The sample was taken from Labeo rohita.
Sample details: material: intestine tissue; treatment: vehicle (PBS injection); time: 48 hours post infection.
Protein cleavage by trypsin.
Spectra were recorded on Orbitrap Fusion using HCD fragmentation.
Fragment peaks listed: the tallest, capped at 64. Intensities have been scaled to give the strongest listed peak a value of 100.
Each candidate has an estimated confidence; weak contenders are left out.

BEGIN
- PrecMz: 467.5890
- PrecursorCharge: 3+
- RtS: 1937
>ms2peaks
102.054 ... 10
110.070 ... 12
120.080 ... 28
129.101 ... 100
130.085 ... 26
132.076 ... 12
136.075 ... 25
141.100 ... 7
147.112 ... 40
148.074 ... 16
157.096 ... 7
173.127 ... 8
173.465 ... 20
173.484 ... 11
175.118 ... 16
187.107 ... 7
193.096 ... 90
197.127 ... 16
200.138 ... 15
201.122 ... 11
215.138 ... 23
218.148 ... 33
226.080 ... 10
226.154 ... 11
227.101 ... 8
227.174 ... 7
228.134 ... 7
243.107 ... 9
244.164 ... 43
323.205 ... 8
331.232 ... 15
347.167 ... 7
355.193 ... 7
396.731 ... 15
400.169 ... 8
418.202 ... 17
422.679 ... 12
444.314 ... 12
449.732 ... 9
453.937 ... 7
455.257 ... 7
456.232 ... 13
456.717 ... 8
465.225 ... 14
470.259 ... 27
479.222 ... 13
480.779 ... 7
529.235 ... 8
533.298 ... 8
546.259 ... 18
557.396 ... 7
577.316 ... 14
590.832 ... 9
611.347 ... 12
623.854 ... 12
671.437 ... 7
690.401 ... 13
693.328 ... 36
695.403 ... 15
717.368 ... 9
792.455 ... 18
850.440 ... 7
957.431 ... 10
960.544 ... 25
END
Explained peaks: 129.101 = y1-H2O, 193.096 = a1, 147.112 = y1, 218.148 = y2, 470.259 = int ENII, 130.085 = y1-NH3, 136.075 = immonium Y, 331.232 = y3, 200.138 = y2-H2O, 479.222 = b7^2+, 110.070 = immonium H, 444.314 = y4, 422.679 = b6^2+, 201.122 = y2-NH3, 102.054 = immonium E, 957.431 = b7, 590.832 = y10^2+, 671.437 = y6, 557.396 = y5
Putative peptide: [+57.0215]-YKDHENIIIAK
Match probability: 70%
Alternatives: YKDH[+57.0215]ENIIIAK 10%; something unlisted 20%